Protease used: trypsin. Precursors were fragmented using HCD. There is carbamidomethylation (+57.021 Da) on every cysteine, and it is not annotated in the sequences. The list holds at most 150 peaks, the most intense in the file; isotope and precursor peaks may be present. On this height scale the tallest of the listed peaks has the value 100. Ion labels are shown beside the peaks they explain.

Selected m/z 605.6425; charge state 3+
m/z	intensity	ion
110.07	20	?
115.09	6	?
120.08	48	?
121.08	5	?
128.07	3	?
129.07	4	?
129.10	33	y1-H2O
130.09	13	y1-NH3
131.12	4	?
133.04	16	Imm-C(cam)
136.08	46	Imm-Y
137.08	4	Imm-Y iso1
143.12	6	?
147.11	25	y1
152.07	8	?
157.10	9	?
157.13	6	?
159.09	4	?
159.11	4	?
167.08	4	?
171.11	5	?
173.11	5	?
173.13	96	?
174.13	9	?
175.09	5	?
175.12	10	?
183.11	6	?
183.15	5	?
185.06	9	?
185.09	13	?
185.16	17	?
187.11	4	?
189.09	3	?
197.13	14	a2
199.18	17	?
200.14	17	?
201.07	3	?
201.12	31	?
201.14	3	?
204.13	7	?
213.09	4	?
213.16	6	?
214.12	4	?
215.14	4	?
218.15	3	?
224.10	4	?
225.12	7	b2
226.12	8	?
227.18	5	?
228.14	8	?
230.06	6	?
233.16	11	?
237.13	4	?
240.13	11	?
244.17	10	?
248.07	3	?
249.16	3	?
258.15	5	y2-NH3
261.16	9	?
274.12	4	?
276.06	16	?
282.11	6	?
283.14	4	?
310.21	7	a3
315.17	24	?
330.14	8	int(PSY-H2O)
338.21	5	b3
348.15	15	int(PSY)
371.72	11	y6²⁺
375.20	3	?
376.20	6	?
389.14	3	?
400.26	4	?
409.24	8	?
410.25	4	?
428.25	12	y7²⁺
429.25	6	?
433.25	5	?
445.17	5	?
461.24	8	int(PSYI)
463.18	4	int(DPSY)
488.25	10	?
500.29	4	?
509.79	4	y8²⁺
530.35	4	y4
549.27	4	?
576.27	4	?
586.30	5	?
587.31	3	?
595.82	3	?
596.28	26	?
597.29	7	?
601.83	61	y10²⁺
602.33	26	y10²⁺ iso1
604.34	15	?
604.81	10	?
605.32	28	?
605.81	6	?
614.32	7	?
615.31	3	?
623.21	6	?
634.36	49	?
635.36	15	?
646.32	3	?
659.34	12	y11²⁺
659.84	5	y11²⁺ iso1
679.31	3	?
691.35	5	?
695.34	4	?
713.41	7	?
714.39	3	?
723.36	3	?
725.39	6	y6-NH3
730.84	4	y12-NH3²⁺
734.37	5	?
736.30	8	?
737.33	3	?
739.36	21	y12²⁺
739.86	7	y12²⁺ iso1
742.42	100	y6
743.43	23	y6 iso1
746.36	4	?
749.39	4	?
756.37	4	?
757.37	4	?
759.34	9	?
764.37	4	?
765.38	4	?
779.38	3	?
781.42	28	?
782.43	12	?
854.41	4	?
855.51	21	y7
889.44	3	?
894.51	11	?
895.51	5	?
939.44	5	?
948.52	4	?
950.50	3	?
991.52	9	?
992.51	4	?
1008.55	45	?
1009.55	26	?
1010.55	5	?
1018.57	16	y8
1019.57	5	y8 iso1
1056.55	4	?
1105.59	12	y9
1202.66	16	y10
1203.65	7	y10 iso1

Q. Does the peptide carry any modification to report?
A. Yes, record cyclisation to pyroglutamate on the N-terminus.

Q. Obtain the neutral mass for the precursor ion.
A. That works out to 1813.906 Da: (m/z − 1.00728) × 3.

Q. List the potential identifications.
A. (pyro)-QLICDPSYIPDRVQK
ID confidence: 0.99

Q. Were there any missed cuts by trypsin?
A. The count is 1, after R12.

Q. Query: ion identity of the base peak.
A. It is y6 at m/z 742.42: the last 6 residues (PDRVQK), charge 1+.